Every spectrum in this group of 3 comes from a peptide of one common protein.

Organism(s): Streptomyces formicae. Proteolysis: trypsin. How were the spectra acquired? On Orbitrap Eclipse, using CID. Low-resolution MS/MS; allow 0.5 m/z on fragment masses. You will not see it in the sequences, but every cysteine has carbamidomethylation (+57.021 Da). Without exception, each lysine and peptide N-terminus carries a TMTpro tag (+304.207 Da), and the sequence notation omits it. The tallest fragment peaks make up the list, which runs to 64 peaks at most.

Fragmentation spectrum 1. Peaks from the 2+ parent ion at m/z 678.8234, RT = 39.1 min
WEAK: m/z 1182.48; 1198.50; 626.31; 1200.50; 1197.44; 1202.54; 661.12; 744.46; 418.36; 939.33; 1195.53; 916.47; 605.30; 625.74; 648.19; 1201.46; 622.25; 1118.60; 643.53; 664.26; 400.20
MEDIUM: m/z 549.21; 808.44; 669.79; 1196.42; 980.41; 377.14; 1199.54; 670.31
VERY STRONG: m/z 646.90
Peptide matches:
* LGM[+15.9949]ADGDSDR (confidence 0.99)
Marked peaks: 377.14 [y3+] | 418.36 [b1+] | 549.21 [y5+] | 669.79 [precursor-H2O++] | 808.44 [b5+] | 980.41 [b7+] | 1182.48 [b9+]

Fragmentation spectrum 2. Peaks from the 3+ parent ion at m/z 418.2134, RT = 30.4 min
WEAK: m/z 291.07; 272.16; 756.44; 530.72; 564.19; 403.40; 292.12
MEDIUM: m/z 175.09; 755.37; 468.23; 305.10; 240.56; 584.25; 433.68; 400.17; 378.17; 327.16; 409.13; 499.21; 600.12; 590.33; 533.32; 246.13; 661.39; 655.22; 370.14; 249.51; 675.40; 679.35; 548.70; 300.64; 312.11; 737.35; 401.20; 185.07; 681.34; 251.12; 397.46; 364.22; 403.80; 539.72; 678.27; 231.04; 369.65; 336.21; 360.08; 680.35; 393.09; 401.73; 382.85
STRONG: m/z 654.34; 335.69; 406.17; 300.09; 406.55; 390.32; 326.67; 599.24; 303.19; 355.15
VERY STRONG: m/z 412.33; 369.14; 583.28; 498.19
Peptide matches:
* YDATEGHR (confidence 0.99)
Marked peaks: 175.09 [y1+] | 240.56 [y4-H2O++] | 300.09 [y5++] | 312.11 [y2+] | 326.67 [y6-H2O++] | 335.69 [y6++] | 369.14 [y3+] | 378.17 [b4++] | 412.33 [precursor-H2O+++] | 433.68 [b5-H2O++] | 468.23 [b1+] | 498.19 [y4+] | 499.21 [y4+ M+1] | 539.72 [b7++] | 583.28 [b2+] | 584.25 [b2+ M+1] | 599.24 [y5+] | 600.12 [y5+ M+1] | 654.34 [b3+] | 655.22 [b3+ M+1] | 737.35 [b4-H2O+] | 755.37 [b4+] | 756.44 [b4+ M+1]

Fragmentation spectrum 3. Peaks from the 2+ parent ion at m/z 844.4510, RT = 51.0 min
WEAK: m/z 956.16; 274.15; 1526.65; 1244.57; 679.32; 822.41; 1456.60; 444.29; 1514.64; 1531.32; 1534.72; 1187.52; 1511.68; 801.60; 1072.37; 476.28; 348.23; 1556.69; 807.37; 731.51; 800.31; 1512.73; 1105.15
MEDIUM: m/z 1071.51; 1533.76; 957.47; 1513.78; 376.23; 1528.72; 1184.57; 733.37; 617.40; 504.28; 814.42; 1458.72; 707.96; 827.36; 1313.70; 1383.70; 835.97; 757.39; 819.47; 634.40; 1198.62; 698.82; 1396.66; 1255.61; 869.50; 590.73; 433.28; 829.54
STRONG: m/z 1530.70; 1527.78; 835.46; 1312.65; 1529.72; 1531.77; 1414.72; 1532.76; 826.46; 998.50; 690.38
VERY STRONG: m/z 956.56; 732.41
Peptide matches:
* AGALDHESLSEVR (confidence 0.99)
Marked peaks: 274.15 [y2+] | 348.23 [a1+] | 376.23 [b1+] | 433.28 [b2+] | 476.28 [a3+] | 504.28 [b3+] | 617.40 [b4+] | 690.38 [y6+] | 732.41 [b5+] | 733.37 [b5+ M+1] | 757.39 [b12++] | 819.47 [y7+] | 835.46 [precursor-H2O++] | 869.50 [b6+] | 956.56 [y8+] | 957.47 [y8+ M+1] | 998.50 [b7+] | 1071.51 [y9+] | 1072.37 [y9+ M+1] | 1184.57 [y10+] | 1198.62 [b9+] | 1255.61 [y11+] | 1312.65 [y12+] | 1313.70 [y12+ M+1] | 1396.66 [b11-H2O+] | 1414.72 [b11+] | 1513.78 [b12+] | 1514.64 [b12+ M+1]

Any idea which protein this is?
DUF5667 domain-containing protein (KY5_4535c, A0A291QDM1).

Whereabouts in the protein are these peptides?
LGMADGDSDR (161-170), AGALDHESLSEVR (194-206), YDATEGHR (214-221).

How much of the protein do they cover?
Coverage: 31 of 406 residues, 8%.